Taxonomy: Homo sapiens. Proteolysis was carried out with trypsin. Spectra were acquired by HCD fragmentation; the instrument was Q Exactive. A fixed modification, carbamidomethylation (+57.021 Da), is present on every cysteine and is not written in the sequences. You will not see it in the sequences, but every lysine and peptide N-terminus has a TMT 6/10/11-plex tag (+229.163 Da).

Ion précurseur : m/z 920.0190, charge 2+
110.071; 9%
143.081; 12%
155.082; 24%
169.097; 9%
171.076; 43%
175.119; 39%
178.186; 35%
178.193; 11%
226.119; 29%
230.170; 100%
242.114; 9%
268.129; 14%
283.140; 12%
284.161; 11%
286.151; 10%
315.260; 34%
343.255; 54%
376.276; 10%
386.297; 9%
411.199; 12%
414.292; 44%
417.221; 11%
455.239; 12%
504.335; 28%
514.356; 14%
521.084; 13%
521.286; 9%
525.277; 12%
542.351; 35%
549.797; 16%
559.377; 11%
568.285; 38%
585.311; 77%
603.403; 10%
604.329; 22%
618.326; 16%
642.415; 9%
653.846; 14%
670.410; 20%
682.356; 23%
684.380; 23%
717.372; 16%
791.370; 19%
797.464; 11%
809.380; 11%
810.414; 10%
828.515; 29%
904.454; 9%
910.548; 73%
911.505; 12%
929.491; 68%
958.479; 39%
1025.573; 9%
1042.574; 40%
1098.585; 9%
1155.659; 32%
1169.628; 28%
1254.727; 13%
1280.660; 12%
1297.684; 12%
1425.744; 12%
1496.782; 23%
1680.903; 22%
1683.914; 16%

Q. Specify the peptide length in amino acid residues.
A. It has 16 residues.

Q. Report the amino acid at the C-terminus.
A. R = arginine.

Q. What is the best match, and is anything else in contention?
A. LAQQGSDLIVPAGGQR
Reliability: confident
Other candidates: -

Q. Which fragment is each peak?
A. 230.170 = cleaved tag, 585.311 = y6, 910.548 = y9, 929.491 = b7, 343.255 = b1, 414.292 = b2, 1042.574 = b8, 175.119 = y1, 568.285 = y6-NH3, 542.351 = b3, 315.260 = a1, 1155.659 = b9, 226.119 = internal-PAG, 1169.628 = y12, 684.380 = y7, 1496.782 = y15, 670.410 = b4, 514.356 = a3, 1254.727 = b10, 911.505 = prec-NH3 2+, 1297.684 = y13, 1425.744 = y14, 1280.660 = y13-NH3, 283.140 = internal-PAGG, 411.199 = internal-PAGGQ, 797.464 = y8, 417.221 = y4, 286.151 = y2-NH3, 169.097 = internal-PA, 642.415 = a4, 1025.573 = y10, 386.297 = a2

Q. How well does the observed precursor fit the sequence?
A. Calculation gives m/z 920.0179, hence an error of +1.2 ppm.